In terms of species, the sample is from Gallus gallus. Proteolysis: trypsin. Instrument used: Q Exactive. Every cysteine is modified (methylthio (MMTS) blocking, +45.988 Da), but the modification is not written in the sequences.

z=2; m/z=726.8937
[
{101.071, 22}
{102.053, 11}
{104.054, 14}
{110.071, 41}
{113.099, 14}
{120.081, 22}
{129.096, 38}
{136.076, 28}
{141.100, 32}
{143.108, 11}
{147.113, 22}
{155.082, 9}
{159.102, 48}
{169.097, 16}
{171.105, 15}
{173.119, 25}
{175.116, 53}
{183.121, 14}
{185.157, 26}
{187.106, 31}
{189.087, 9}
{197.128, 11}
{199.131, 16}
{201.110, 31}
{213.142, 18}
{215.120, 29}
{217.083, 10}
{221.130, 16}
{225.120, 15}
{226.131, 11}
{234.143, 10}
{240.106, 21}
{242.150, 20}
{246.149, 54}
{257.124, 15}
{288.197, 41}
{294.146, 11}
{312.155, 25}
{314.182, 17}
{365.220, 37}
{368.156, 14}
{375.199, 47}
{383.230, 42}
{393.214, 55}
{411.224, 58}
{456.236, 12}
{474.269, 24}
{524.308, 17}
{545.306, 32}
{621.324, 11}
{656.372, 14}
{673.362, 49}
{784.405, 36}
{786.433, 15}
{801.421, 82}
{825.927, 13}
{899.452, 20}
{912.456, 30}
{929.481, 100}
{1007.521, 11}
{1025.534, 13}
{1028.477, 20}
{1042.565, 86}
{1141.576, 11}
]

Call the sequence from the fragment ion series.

The precursor ion at m/z 726.8937 carries charge 2+, so its neutral mass is 1451.773 Da.

With water plus a proton (19.018) as the starting point, the y ladder from the C-terminus reads:
y1 175.116: +156.098 = R
y3 375.199: +200.083 = perhaps A + E (order unknown)
y4 474.269: +99.070 = V
y5 545.306: +71.037 = A
y6 673.362: +128.056 = Q
y7 801.421: +128.059 = Q
y8 929.481: +128.060 = Q
y9 1042.565: +113.084 = L/I
Step from the final y ion to the whole peptide (MH+): 410.22 = a gap, not read here

Start at 1.007 (a proton) and follow the b series from the N-terminus:
b? 312.155: +311.148 = a gap, not read here
b? 411.224: +99.069 = V
b? 524.308: +113.084 = L/I

Putting the steps together: (311.148 Da)VLQQQAV(200.083 Da)R. This is not a full sequence. Read L as L or I.

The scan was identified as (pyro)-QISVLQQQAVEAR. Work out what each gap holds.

(pyro)-QIS weighs 311.148, for the gap of 311.148.
EA weighs 200.080, for the gap of 200.083.
Its calculated mass is 1451.773 Da, and the precursor gives 1451.773.

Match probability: 99%
Peak annotations: 101.071 (imm(Q)), 169.097 (int(SV-H2O)), 175.116 (y(1)), 187.106 (int(SV)), 197.128 (a(2)), 242.150 (int(LQ)), 257.124 (int(QQ)), 294.146 (b(3)-H2O), 312.155 (b(3)), 375.199 (y(3)), 383.230 (a(4)), 393.214 (b(4)-H2O), 411.224 (b(4)), 456.236 (y(8)-H2O(2+)), 474.269 (y(4)), 524.308 (b(5)), 545.306 (y(5)), 673.362 (y(6)), 801.421 (y(7)), 912.456 (y(8)-NH3), 929.481 (y(8)), 1025.534 (y(9)-NH3), 1042.565 (y(9))